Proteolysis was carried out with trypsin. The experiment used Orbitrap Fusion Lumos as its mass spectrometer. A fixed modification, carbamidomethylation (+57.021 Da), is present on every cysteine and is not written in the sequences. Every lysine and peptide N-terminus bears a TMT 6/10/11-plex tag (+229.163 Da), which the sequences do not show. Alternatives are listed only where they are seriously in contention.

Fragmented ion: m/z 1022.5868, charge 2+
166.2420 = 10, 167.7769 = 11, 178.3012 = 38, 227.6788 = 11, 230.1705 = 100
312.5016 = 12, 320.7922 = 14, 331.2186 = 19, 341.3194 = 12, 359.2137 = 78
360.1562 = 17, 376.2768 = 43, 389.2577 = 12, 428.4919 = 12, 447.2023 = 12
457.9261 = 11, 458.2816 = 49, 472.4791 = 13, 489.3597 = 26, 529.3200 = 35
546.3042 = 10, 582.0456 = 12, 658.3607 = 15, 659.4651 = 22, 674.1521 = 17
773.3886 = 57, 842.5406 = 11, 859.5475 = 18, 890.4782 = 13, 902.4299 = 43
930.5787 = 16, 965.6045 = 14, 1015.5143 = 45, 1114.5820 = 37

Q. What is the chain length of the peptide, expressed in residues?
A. 15 residues in total.

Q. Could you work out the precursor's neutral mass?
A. First m/z − 1.00728, then × 2: 2043.159 Da.

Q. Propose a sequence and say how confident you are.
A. EVAEDELVAAEGLLK
Estimated confidence: confident, 99%

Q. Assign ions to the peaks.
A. {"230.1705": "tag ion", "331.2186": "a1", "359.2137": "b1", "376.2768": "y1", "458.2816": "b2", "489.3597": "y2", "529.3200": "b3", "658.3607": "b4", "659.4651": "y4", "773.3886": "b5", "859.5475": "y6", "902.4299": "b6", "930.5787": "y7", "1015.5143": "b7", "1114.5820": "b8"}

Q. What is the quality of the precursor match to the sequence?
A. A theoretical m/z of 1022.5825 puts the error at +4.2 ppm.

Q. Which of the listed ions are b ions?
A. b1, b2, b3, b4, b5, b6, b7 and b8.

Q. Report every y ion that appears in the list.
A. y1, y2, y4, y6 and y7.

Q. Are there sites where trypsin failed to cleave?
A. Zero.